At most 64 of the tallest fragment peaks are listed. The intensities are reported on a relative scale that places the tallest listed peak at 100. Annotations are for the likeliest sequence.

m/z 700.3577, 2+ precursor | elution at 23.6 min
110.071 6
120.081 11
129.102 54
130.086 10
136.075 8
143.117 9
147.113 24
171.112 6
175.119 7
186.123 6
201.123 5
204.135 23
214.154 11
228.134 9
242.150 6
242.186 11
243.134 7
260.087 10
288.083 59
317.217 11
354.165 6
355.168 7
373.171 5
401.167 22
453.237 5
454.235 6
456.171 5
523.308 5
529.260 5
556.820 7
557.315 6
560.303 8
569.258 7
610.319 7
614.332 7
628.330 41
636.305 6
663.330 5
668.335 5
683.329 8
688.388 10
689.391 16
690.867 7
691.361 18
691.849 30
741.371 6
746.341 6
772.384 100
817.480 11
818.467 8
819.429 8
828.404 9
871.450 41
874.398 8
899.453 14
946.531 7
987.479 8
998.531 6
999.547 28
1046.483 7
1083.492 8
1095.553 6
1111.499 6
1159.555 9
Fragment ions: 772.384 [y7], 288.083 [b2], 129.102 [y1-18], 628.330 [b5], 871.450 [y8], 691.849 [parent-17^2], 999.547 [y9], 147.113 [y1], 204.135 [y2], 401.167 [b3], 242.186 [internal LK], 317.217 [y3], 260.087 [a2], 130.086 [y1-17], 143.117 [internal LG-28], 560.303 [y5], 1083.492 [b9], 556.820 [y10^2], 569.258 [internal PDNEL], 610.319 [b5-18], 243.134 [internal EL], 614.332 [y11^2], 186.123 [y2-18], 171.112 [internal LG], 529.260 [b4], 456.171 [internal PDNE], 373.171 [a3]
Candidates, best first: {"(+57.02)-DDLKVPDNELGK": "85%", "D(+57.02)DLKVPDNELGK": "5%"}
PTMs: carbamidomethylation on the N-terminus; Precursor mass error: +1.3 ppm; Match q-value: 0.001; Measured neutral mass: 1398.701 Da

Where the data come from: The specimen is from Scophthalmus maximus. Recorded for this sample: material: liver lipid droplets; time: 48 hours post-injection; treatment: PBS injection (control). Digested with trypsin. Fragmentation was carried out by HCD, with Q Exactive HF as the instrument.